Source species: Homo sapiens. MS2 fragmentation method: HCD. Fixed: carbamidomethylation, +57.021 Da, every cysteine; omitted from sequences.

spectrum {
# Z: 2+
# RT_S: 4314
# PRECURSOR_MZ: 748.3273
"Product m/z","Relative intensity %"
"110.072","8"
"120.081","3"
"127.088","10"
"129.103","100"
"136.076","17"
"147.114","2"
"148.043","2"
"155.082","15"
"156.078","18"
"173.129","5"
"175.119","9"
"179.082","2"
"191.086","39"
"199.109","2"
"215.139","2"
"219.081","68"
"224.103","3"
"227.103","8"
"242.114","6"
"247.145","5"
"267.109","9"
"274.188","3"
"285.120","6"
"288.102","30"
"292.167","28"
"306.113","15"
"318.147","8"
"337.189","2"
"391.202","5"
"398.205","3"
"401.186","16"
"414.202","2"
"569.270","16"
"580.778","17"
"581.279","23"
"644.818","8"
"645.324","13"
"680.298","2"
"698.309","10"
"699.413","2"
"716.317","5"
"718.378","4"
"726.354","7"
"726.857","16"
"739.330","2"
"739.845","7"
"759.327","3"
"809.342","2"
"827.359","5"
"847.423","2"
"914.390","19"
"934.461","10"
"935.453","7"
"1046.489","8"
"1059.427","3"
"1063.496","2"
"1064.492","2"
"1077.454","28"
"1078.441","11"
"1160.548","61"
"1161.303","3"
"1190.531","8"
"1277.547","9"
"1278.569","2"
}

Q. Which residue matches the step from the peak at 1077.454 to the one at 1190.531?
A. The match is leucine or isoleucine (L/I): gap 113.077, residue mass 113.084.

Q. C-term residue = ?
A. Histidine, H.

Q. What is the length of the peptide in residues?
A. The peptide is 13 residues long.

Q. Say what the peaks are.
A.
  156.08 y1
  285.12 y2
  398.21 y3
  569.27 y5
  698.31 y6
  827.36 y7
  914.39 y8
  1077.45 y9
  1190.53 y10
  219.08 b2
  306.11 b3
  267.11 y2-H2O
  680.30 y6-H2O
  809.34 y7-H2O
  155.08 b2-CH4SO
  242.11 b3-CH4SO
  288.10 b3-H2O
  401.19 b4-H2O
  191.09 a2
  414.20 int(EGNI)
  110.07 imm. H
  136.08 imm. Y

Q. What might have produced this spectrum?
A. M[Oxidation]ASIYSEEGNIEH, 99%

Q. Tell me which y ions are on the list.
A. y1, y2, y3, y5, y6, y7, y8, y9 and y10.